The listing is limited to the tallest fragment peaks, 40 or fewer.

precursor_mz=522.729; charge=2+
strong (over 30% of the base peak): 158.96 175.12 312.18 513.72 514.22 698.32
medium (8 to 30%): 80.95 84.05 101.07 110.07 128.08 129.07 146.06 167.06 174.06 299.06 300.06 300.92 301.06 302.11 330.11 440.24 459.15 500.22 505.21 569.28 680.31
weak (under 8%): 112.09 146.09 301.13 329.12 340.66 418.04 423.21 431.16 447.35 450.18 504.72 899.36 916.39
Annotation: 175.12 y1, 312.18 y2, 440.24 y3, 569.28 y4, 698.32 y5, 916.39 y6, 423.21 y3-NH3, 680.31 y5-H2O, 340.66 y5-H2O²⁺, 899.36 y6-NH3, 450.18 y6-NH3²⁺, 329.12 b2-H2O, 330.11 b2-NH3, 459.15 b3-NH3, 101.07 a1, 513.72 precursor-H2O²⁺, 514.22 precursor-NH3²⁺, 84.05 imm. E-H2O, 110.07 imm. H, 112.09 imm. R-NH3
Leading candidate: QW[Dioxidation]EEQHR
Conf.: high, 90%
Formula: C43H61N15O16; Share of listed intensity explained: 60%; Source protein: E3 ubiquitin-protein ligase RNF31 (RNF31, Q96EP0); Position in protein: 831-837; Species: Homo sapiens; Order taken from the database: none

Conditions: The analysed material came from Homo sapiens. Experimental condition: strain: HEK293T; material: cells; extract: GST-linear TUBE pulldown, in-gel tryptic digest. Protein digestion was performed with trypsin. Fragment spectra were generated by HCD and measured on Q Exactive.